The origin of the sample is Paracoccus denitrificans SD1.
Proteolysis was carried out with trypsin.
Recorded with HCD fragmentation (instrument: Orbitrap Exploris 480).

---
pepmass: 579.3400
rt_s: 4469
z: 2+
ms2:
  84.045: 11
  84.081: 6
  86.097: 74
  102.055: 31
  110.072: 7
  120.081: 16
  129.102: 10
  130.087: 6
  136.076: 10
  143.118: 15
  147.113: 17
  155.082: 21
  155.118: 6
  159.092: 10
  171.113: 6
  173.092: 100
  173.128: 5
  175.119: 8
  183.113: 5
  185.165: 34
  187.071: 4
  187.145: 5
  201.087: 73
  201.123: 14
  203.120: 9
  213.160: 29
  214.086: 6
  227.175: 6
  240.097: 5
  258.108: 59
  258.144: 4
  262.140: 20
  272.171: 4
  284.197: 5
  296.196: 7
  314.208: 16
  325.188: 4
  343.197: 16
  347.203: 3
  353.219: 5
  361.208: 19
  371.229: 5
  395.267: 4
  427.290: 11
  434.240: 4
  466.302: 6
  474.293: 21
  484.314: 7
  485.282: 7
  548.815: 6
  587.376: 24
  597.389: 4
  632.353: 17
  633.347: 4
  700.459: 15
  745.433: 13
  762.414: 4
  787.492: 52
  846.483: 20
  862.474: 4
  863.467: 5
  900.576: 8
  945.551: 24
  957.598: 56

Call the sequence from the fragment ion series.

Taking the precursor at m/z 579.3400 with its charge of 2+, we get a neutral mass of 1156.665 Da.

With water plus a proton (19.018) as the starting point, the y ladder from the C-terminus reads:
y1 147.113: +128.095 = K
y2 262.140: +115.027 = D
y3 361.208: +99.068 = V
y4 474.293: +113.085 = L/I
y5 587.376: +113.083 = L/I
y6 700.459: +113.083 = L/I
y7 787.492: +87.033 = S
y8 900.576: +113.084 = L/I
y9 957.598: +57.022 = G
The gap from the last y ion to the whole peptide (MH+) is 200.07, which corresponds to a gap (could be A + E, or C + P, in either order)

The b series is read from the N-terminus and starts from a proton (1.007):
b2 201.087: +200.080 = a gap (could be A + E, or C + P, in either order)
b3 258.108: +57.021 = G

So far the sequence reads <200.080>GLSLLLVDK, with masses in place of the unread parts. Any L could be I.

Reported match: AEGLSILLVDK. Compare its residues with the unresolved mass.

AE weighs 200.080, for the gap of 200.080.
Peptide mass: 1156.670 Da (calculated).

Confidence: 0.99
Ion assignments: {"imm(E-H2O)": 84.045, "imm(K-NH3)": 84.081, "imm(L/I)": 86.097, "imm(E)": 102.055, "y1-H2O": 129.102, "y1-NH3": 130.087, "internal GL-CO": 143.118, "y1": 147.113, "internal GL": 171.113, "a2": 173.092, "internal LS-CO": 173.128, "internal LS-H2O": 183.113, "internal LV-CO": 185.165, "internal EG": 187.071, "b2": 201.087, "internal LS": 201.123, "internal LV": 213.160, "internal IL": 227.175, "b3-H2O": 240.097, "b3": 258.108, "internal GLS": 258.144, "y2": 262.140, "internal LSI-H2O": 296.196, "internal LSI": 314.208, "y3-H2O": 343.197, "y3": 361.208, "internal GLSI": 371.229, "internal LSIL": 427.290, "y4": 474.293, "y5": 587.376, "y6": 700.459, "y7": 787.492, "y8": 900.576, "y9": 957.598}